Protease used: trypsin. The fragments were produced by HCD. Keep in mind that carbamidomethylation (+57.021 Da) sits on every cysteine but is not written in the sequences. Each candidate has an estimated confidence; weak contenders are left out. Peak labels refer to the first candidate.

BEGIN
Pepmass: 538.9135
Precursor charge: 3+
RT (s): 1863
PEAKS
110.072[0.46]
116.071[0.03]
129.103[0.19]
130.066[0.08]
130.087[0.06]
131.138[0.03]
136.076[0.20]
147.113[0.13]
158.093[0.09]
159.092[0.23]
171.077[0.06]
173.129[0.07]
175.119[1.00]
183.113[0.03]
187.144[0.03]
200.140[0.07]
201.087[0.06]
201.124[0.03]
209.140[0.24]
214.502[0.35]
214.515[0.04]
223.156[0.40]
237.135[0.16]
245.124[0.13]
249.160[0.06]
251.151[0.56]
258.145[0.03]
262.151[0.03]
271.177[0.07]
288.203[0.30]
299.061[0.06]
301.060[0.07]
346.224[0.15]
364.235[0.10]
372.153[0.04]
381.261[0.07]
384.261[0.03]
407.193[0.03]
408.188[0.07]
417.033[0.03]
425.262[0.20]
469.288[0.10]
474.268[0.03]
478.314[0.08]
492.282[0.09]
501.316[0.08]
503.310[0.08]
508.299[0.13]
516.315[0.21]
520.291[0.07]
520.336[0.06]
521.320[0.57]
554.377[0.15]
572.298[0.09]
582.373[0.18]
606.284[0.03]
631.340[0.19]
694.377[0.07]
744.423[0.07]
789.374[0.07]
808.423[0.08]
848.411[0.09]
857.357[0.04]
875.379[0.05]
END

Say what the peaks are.
110.072	H immonium
158.093	y1-NH3
159.092	W immonium
175.119	y1
209.140	a2
237.135	b2
271.177	y2-NH3
288.203	y2
425.262	y3
508.299	y4-CH4SO
572.298	y4
694.377	y5-CH4SO
808.423	y6-CH4SO
857.357	b8

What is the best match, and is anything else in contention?
HVM[Oxidation]SNTGNWM[Oxidation]HIR
Reliability: confident, 99%

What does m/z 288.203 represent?
That's y2 at m/z 288.203, in other words the last 2 residues (IR), charge 1+.

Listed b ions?
b2 and b8.

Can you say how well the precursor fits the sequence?
The error is -0.3 ppm relative to the theoretical m/z of 538.9136.

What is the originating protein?
Nucleoporin NUP35 (NUP35, Q8NFH5, Homo sapiens), residues 202 to 214.